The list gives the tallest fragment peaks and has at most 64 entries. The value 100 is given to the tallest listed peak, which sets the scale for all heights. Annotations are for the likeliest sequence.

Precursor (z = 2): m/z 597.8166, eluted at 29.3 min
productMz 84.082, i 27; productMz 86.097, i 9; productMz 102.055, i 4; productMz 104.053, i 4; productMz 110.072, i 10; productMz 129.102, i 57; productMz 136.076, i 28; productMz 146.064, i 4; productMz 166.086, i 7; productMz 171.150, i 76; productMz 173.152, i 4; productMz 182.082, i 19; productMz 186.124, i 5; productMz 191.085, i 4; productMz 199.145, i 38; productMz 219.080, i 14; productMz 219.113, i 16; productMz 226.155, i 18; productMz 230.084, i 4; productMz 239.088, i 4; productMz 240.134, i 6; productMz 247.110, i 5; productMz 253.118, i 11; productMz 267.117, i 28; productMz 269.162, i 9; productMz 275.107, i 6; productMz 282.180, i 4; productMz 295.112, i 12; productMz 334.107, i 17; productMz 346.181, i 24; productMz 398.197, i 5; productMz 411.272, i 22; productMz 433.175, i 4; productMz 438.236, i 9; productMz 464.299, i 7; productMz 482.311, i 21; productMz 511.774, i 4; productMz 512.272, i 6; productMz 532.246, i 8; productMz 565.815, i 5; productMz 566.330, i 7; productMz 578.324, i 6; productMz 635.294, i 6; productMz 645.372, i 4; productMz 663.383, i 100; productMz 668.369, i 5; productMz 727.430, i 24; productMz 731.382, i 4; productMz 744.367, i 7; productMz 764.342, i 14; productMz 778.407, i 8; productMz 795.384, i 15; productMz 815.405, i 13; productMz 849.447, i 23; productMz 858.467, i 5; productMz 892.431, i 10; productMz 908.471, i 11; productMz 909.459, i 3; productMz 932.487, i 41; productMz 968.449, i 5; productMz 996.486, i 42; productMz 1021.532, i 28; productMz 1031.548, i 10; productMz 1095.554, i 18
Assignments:
* 663.38 = y6
* 171.15 = a2
* 996.49 = y9
* 932.49 = y9-CH4SO
* 199.15 = b2
* 136.08 = immonium Y
* 84.08 = immonium K-NH3
* 346.18 = b3
* 849.45 = y8
* 411.27 = int PKGK
* 482.31 = int PKGKA
* 182.08 = y1
* 226.16 = int PK
* 1095.55 = y10
* 334.11 = int M(ox)AD
* 219.08 = int M(ox)A
* 253.12 = y2
* 438.24 = y4
* 778.41 = y7
* 532.25 = b5
* 566.33 = y5
* 247.11 = int VM(ox)
* 565.82 = precursor-CH4SO++
* 186.12 = int KG
* 104.05 = immonium M
* 282.18 = b3-CH4SO
* 433.18 = int VM(ox)AD
* 191.09 = int M(ox)A-CO
Peptide call: VVM(ox)ADPKGKAY (prob. 99%)
Calculated monoisotopic mass: 1193.6114 Da | Intensity explained: 62% | Backbone bonds with an ion: 9 of 10 | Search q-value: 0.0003 | Species: Homo sapiens | Neutral mass: 1193.619 Da

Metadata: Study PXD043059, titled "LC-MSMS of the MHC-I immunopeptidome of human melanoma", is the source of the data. The biological source of the sample is Homo sapiens. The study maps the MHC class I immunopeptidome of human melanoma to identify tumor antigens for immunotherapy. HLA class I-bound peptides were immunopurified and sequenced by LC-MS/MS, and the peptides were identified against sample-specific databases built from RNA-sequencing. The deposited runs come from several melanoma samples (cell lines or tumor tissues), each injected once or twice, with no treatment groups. Conditions of this sample: extract: MHC class I immunoprecipitated peptides. No protease was added before measurement. Spectra were acquired on orbitrap.